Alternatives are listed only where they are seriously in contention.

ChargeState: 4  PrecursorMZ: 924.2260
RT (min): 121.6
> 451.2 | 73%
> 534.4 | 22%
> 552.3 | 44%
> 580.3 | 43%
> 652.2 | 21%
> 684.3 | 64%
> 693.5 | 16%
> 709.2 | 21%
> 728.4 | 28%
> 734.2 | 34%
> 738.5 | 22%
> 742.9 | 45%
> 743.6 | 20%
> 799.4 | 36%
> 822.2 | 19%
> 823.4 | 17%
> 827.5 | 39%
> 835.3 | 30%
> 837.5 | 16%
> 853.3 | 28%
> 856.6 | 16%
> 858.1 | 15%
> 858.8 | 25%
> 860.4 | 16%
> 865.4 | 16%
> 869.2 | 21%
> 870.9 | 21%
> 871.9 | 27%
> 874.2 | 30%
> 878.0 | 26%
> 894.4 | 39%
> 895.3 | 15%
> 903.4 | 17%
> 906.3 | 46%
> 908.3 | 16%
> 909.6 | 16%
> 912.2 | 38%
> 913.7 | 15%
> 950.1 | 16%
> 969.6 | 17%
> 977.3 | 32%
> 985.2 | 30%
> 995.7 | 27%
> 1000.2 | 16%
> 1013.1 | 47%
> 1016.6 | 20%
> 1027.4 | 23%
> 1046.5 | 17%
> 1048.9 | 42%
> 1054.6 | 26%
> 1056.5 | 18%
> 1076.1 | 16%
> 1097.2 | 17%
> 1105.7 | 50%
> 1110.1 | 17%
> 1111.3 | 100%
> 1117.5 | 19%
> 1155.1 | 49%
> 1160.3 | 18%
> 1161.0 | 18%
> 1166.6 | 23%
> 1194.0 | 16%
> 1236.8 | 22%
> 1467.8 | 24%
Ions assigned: y1 +K(tmtpro) 451.2 | y2 +E 580.3 | y3 +E 709.2 | y9++ 728.4 | y11++ +TL 835.3 | y12++ +A 870.9 | y14++ +DL 985.2 | y15++ +Q 1048.9 | y16++ +L 1105.7 | y17++ +V 1155.1 | y18++ +Y 1236.8 | b15++ 977.3 | b16++ +A 1013.1 | y6-H2O 1046.5 | b14-H2O++ 912.2 | b17-H2O++ 1054.6 | b18-H2O++ 1111.3
Hits: {"(tmtpro)-AEEITSDATYVLQDLATLFDELQNEEK(tmtpro)": "99%"}
Modified residues: a TMTpro tag on the N-terminus and a TMTpro tag on K27
Theoretical neutral mass: 3692.8806 Da
Bonds covered: 11 of 26
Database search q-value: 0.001
From protein: HEAT repeat-containing protein 1 (Heatr1, G3X9B1)
Location: 963-989
Protein's organism: Mus musculus

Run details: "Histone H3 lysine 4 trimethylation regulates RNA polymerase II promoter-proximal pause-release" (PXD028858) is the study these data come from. The sample was obtained from Mus musculus. Experimental condition: strain: E14 embryonic stem cells, DPY30-mAID; material: cells; extract: immunoprecipitate; mixed conditions: vehicle (DMSO) 0 h and auxin 8 h; anti-RNA polymerase II and IgG control pull-downs. The sample was digested using trypsin. MS instrument: Orbitrap Fusion Lumos | fragmentation: CID. Fragment m/z values are accurate only to about 0.5.